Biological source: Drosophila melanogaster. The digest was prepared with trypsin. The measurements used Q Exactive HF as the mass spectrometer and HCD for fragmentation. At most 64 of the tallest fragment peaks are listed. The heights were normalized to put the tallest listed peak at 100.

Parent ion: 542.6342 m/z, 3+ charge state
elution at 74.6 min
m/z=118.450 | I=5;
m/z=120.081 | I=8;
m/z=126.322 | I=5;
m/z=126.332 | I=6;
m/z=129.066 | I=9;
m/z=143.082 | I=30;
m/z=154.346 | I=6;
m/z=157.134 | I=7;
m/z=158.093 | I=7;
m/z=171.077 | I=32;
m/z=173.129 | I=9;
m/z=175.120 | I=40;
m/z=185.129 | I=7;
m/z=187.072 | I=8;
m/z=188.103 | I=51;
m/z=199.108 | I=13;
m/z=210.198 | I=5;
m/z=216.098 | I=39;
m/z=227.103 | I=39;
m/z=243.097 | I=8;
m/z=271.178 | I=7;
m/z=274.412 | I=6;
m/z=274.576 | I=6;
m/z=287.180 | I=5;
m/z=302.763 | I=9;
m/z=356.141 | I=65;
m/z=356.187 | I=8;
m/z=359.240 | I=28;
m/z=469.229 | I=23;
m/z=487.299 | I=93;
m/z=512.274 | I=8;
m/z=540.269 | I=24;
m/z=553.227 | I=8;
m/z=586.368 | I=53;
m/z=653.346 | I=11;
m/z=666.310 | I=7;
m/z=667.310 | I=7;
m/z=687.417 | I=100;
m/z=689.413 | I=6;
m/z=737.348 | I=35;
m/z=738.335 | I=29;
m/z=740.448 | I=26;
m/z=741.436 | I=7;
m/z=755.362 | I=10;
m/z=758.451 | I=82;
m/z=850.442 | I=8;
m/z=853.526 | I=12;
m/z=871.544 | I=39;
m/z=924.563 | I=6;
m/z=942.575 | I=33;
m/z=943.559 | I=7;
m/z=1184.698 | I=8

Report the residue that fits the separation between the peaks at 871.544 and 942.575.
Gap: 71.031 | Match: alanine (A) | Residue mass: 71.037

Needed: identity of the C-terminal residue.
Arginine (R).

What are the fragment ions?
  157.134 int(IA-CO)
  158.093 y1-NH3+
  175.120 y1+
  185.129 int(IA)
  188.103 a2+
  199.108 int(TP)
  216.098 b2+
  227.103 int(PE)
  271.178 y2-NH3+
  359.240 y3+
  469.229 int(PEEI)
  487.299 y4+
  540.269 int(PEEIA)
  553.227 b5-H2O+
  586.368 y5+
  666.310 b6-H2O+
  687.417 y6+
  737.348 b7-H2O+
  738.335 b7-NH3+
  740.448 y7-H2O+
  741.436 y7-NH3+
  755.362 b7+
  758.451 y7+
  850.442 b8-H2O+
  853.526 y8-H2O+
  871.544 y8+
  924.563 y9-H2O+
  942.575 y9+
  1184.698 y11+

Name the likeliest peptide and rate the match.
NTPEEIALATVQALR
ID confidence: 99%
Runners-up: none close

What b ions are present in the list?
b2 and b7.

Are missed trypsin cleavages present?
No.

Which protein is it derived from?
Fructose-bisphosphate aldolase (Ald1, P07764), residues 243 to 257; number of other genes with the same peptide: 3.

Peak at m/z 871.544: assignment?
The signal at m/z 871.544 is annotated y8+: the last 8 residues (LATVQALR), charge 1+.